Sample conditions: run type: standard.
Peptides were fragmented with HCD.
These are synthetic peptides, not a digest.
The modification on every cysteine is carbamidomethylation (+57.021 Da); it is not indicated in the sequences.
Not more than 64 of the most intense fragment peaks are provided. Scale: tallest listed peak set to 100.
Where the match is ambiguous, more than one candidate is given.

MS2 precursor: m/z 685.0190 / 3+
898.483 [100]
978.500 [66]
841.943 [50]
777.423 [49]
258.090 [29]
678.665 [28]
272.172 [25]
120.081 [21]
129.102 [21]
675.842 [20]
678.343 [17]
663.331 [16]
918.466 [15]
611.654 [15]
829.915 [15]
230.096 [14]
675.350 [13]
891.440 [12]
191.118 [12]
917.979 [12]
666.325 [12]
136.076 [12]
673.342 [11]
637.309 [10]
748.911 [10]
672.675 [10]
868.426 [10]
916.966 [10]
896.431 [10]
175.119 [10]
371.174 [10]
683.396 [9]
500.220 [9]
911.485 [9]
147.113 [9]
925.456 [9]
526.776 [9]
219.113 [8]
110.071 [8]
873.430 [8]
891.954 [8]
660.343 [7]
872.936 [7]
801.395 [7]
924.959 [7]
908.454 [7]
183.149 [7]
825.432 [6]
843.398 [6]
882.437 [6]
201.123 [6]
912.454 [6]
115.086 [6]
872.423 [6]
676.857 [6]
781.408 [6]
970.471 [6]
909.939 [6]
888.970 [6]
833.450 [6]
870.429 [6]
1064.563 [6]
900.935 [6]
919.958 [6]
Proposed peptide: PCLEGMQQQGLGGVPARVR
Probability: 90%
Modified residues: only the fixed ones | Chemical formula: C85H145N29O26S2 | Precursor error: -0.3 ppm | Bonds covered: 7 of 18 | Measured neutral mass: 2052.035 Da | Residues whose order the peaks leave open: Q7-V18
Identified fragments:
| m/z | ion |
|---|---|
| 898.483 | y17(2+) |
| 978.500 | y18(2+) |
| 841.943 | y16(2+) |
| 777.423 | y15(2+) |
| 258.090 | b2 |
| 230.096 | a2 |
| 748.911 | y14(2+) |
| 175.119 | y1 |
| 371.174 | b3 |
| 683.396 | y13(2+) |
| 500.220 | b4 |